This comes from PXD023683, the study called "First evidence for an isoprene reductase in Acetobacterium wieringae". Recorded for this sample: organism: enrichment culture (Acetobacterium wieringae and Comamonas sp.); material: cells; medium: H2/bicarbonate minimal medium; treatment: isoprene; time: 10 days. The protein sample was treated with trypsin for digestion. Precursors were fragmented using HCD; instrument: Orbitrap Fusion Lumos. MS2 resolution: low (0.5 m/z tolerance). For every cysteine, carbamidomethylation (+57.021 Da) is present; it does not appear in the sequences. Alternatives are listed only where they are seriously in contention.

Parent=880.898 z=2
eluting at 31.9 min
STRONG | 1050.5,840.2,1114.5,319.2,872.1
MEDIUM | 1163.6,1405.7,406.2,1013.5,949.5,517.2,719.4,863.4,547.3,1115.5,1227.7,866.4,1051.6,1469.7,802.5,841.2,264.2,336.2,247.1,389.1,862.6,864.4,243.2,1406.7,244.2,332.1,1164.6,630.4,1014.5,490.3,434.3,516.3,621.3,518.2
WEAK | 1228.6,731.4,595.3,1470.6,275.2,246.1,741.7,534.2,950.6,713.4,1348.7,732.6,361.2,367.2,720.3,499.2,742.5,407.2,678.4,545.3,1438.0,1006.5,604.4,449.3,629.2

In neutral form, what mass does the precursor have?
(m/z − 1.00728) × 2 = 1759.781 Da.

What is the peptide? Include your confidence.
QYGGQITFM(ox)GDIDSGR 99%

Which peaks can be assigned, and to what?
a2 = 264.2 | b2-17 = 275.2 | y3 = 319.2 | b3-17 = 332.1 | b4-17 = 389.1 | b4 = 406.2 | b4 13C = 407.2 | y4 = 434.3 | b5-18 = 516.3 | b5-17 = 517.2 | b5-17 13C = 518.2 | b5 = 534.2 | y5 = 547.3 | b6-17 = 630.4 | y12^2+ = 678.4 | y7 = 719.4 | y7 13C = 720.3 | b7-17 = 731.4 | y8 = 866.4 | precursor-18^2+ = 872.1 | y9 = 1013.5 | y9 13C = 1014.5 | y10 = 1114.5 | y10 13C = 1115.5 | y11 = 1227.7 | y11 13C = 1228.6 | y14 = 1469.7 | y14 13C = 1470.6

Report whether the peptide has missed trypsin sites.
Zero.

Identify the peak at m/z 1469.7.
The peak at m/z 1469.7 comes from y14, that is, the last 14 residues (GGQITFMGDIDSGR), charge 1+.

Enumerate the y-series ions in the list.
y3, y4, y5, y7, y8, y9, y10, y11, y12 and y14.